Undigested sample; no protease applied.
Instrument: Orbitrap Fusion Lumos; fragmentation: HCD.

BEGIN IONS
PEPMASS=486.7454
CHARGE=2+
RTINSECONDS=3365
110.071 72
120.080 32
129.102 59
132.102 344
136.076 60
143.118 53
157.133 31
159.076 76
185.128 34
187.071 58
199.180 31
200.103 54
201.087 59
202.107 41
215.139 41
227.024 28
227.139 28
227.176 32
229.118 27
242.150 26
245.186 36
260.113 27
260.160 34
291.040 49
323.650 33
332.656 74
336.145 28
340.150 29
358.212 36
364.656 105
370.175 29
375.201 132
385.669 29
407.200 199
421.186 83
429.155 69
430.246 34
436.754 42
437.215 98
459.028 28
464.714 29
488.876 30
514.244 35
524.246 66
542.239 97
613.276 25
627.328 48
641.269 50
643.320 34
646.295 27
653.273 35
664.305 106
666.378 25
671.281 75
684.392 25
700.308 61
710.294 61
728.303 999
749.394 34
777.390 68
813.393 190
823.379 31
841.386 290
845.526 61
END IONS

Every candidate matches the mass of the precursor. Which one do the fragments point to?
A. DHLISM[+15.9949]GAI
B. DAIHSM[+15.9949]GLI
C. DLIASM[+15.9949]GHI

Final answer: B, DAIHSM[+15.9949]GLI.

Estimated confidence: high
Assignments: immonium H (110.071), y(1) (132.102), internal AI-28 (157.133), a(2) (159.076), internal AI (185.128), b(2) (187.071), y(2)-18 (227.176), y(2) (245.186), b(6)^2 (336.145), b(7)^2 (364.656), internal HSM[+15.9949]G (429.155), b(4) (437.215), b(5) (524.246), b(6)-18 (653.273), b(7)-64 (664.305), b(6) (671.281), a(7) (700.308), b(7)-18 (710.294), b(7) (728.303), b(8)-64 (777.390), a(8) (813.393), b(8)-18 (823.379), b(8) (841.386)